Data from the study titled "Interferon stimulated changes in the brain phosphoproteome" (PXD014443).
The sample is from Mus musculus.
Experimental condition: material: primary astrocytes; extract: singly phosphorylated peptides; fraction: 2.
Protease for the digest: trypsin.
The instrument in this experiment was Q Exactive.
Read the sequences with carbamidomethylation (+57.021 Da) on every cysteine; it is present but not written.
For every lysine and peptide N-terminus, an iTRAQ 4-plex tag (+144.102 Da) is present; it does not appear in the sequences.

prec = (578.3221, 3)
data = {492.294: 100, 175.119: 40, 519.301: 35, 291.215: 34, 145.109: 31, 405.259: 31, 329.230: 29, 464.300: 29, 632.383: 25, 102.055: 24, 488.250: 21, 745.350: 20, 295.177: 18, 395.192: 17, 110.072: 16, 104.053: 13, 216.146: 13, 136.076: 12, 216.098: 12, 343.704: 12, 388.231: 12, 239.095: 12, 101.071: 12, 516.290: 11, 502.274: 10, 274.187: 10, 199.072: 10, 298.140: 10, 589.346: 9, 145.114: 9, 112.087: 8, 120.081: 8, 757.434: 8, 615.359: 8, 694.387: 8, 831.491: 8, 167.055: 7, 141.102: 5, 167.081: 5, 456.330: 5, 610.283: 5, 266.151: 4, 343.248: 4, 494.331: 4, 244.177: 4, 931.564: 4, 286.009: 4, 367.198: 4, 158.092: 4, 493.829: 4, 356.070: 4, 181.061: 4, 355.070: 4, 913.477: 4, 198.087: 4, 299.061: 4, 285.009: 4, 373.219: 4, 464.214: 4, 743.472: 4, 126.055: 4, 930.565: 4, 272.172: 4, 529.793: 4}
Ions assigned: 492.29: b3 | 519.30: y3 | 291.22: y1 | 145.11: cleaved tag | 405.26: y2 | 329.23: b2 | 464.30: a3 | 632.38: y4 | 102.06: imm(E) | 395.19: internal-PPAE | 216.15: b1 | 136.08: imm(Y) | 216.10: internal-SQ | 388.23: y2-NH3 | 101.07: imm(Q) | 502.27: y3-NH3 | 274.19: y1-NH3 | 298.14: internal-PAE | 589.35: b4 | 757.43: b6 | 615.36: y4-NH3 | 610.28: internal-PPAESQ | 266.15: internal-PPA | 198.09: internal-SQ-H2O
Likeliest peptide: ALYPPAESQLNNK
Posterior probability: 0.99
Mods: only the fixed ones; Formula: C72[13C]6H125N19[15N]2O23; From protein: Signal transducing adapter molecule 2 (Stam2, O88811); Residues: 190-202; Order not shown by the fragments: P5-A6, E7-Q9